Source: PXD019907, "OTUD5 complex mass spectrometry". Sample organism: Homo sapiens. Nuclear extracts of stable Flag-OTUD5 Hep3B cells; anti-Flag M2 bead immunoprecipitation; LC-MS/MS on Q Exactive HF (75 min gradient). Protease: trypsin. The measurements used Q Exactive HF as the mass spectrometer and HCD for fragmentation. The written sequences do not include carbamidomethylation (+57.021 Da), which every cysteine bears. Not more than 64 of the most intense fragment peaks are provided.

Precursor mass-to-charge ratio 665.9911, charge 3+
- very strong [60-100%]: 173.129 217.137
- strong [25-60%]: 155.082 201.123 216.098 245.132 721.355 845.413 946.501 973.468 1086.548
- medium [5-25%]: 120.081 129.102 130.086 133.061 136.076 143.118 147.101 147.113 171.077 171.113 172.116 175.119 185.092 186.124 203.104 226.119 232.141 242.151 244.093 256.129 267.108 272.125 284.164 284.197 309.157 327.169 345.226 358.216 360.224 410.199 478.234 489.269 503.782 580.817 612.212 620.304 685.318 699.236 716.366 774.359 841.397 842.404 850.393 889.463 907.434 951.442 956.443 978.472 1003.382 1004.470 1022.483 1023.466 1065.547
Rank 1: TVPGATTTSSAATETMENVK (confidence 90%)
Mods: none | Formula: C81H138N22O34S | Calculated mass: 1994.9467 Da | Precursor error: +2.4 ppm | Explained intensity: 31% | Backbone bonds with an ion: 9 of 19 | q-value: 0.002 | Organism: Homo sapiens | Precursor neutral mass: 1994.951 Da
Fragment assignments: 129.10 y1-H2O, 130.09 y1-NH3, 147.11 y1, 173.13 a2, 201.12 b2, 226.12 internal PGA, 327.17 internal PGAT, 360.22 y3, 489.27 y4, 620.30 y5, 721.36 y6, 850.39 y7, 951.44 y8, 1004.47 y9-H2O, 1022.48 y9